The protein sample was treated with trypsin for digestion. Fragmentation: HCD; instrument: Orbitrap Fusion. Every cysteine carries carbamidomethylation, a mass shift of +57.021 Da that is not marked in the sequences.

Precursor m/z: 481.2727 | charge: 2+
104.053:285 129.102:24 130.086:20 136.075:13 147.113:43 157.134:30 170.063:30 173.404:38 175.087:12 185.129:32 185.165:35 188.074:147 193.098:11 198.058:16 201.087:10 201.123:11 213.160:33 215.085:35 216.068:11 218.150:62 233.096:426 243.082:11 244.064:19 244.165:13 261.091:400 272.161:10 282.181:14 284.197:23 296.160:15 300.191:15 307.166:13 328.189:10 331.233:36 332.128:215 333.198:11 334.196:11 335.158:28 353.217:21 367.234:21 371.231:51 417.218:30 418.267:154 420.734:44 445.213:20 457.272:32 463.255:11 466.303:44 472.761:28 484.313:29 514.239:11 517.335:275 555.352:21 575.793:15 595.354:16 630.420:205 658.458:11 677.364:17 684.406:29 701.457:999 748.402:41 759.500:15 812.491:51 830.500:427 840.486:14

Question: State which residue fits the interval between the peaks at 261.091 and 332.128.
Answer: Gap of 71.037 observed, consistent with residue mass 71.037 for alanine (A).

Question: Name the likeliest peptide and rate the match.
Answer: MEAIVSLAK (prob. 0.99)

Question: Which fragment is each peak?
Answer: 104.053: imm(M), 129.102: y1-H2O+, 130.086: y1-NH3+, 147.113: y1+, 157.134: internal-AI-CO, 185.129: internal-AI, 185.165: internal-IV-CO, 201.087: internal-EA, 201.123: y2-NH3+, 213.160: internal-IV, 218.150: y2+, 233.096: a2+, 243.082: b2-H2O+, 261.091: b2+, 272.161: internal-SLA, 282.181: internal-IVS-H2O, 284.197: internal-AIV, 300.191: internal-IVS, 331.233: y3+, 332.128: b3+, 371.231: internal-AIVS, 417.218: a4+, 418.267: y4+, 445.213: b4+, 472.761: precursor-NH3++, 517.335: y5+, 630.420: y6+, 701.457: y7+, 812.491: y8-H2O+, 830.500: y8+

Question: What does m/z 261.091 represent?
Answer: The peak at m/z 261.091 comes from b2+, that is, the first 2 residues (ME), charge 1+.

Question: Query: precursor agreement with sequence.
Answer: The calculated m/z equals 481.2730; accordingly, the error equals -0.6 ppm.

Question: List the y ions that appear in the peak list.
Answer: y1, y2, y3, y4, y5, y6, y7 and y8.